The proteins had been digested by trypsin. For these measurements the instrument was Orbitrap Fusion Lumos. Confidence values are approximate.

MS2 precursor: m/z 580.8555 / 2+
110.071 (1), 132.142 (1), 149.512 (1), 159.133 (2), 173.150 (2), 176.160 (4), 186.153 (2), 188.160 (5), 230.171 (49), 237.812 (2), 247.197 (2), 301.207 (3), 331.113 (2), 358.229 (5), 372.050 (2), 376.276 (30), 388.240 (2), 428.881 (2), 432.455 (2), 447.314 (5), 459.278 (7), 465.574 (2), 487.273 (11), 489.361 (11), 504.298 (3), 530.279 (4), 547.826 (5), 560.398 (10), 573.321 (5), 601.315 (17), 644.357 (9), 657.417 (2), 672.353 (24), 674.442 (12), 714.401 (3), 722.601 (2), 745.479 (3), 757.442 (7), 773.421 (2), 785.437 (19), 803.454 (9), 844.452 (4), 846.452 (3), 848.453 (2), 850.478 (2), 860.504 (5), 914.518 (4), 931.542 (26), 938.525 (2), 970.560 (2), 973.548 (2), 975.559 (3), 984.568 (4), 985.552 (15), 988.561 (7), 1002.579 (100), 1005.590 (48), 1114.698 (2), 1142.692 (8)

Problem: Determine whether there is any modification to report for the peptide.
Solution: Yes, namely a TMT 6/10/11-plex tag on the N-terminus, deamidation on Q3 and a TMT 6/10/11-plex tag on K7.

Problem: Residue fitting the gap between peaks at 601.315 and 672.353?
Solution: The difference is 71.038, which corresponds to alanine (A), residue mass 71.037.

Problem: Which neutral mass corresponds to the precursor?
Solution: Evaluating 2 × (m/z − 1.00728) gives 1159.696 Da.

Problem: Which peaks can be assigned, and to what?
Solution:
* 230.171 = tag ion
* 301.207 = b1
* 358.229 = b2
* 376.276 = y1
* 459.278 = a3
* 487.273 = b3
* 489.361 = y2
* 560.398 = y3
* 573.321 = a4
* 601.315 = b4
* 644.357 = a5
* 657.417 = y4-17
* 672.353 = b5
* 674.442 = y4
* 757.442 = a6
* 785.437 = b6
* 860.504 = y6

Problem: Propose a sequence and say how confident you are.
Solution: (+229.16)-AGQ(+0.98)NALK(+229.16)
Probability: 99%